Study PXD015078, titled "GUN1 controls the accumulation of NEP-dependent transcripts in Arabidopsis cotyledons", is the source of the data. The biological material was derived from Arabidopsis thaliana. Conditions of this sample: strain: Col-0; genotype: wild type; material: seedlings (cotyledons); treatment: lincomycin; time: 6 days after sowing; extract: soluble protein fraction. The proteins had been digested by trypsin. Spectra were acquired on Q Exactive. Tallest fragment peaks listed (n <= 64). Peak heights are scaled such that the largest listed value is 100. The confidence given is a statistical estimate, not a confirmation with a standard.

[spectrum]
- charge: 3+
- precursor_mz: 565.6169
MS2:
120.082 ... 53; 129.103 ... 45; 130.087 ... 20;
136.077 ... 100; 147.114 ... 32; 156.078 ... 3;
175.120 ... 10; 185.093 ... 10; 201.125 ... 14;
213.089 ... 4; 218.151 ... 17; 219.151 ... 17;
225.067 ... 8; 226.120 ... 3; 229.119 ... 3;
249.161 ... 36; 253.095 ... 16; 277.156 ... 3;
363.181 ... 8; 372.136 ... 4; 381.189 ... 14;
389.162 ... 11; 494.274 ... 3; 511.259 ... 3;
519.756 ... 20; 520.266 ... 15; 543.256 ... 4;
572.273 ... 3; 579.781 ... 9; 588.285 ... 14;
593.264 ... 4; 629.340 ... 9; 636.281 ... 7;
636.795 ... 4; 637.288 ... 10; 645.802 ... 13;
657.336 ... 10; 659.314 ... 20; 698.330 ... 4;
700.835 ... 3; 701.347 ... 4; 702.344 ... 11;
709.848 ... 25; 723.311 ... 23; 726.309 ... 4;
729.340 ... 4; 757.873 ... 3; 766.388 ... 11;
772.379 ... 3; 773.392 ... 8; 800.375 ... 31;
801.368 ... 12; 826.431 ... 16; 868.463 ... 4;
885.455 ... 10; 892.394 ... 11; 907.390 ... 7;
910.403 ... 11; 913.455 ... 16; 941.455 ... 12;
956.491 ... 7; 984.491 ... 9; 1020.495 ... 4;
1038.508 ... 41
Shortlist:
  YLKDHPDNFRFDK - confident
Mods: none
Chemical formula: C78H111N21O22
Monoisotopic mass: 1693.8213 Da
Share of listed intensity explained: 62%
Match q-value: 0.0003
Fragment annotation: 120.082 is Imm-F | 129.103 is y1-H2O | 130.087 is y1-NH3 | 136.077 is Imm-Y | 147.114 is y1 | 185.093 is internal-PD-CO | 213.089 is internal-PD | 249.161 is a2 | 253.095 is internal-DH | 277.156 is b2 | 381.189 is internal-KDH | 494.274 is internal-LKDH | 511.259 is y12+++ | 519.756 is y8++ | 579.781 is y9-NH3++ | 588.285 is y9++ | 629.340 is a5 | 636.795 is y10-H2O++ | 637.288 is y10-NH3++ | 645.802 is y10++ | 657.336 is b5 | 700.835 is y11-H2O++ | 709.848 is y11++ | 757.873 is y12-NH3++ | 766.388 is y12++ | 826.431 is y6 | 941.455 is y7 | 1020.495 is y8-H2O | 1038.508 is y8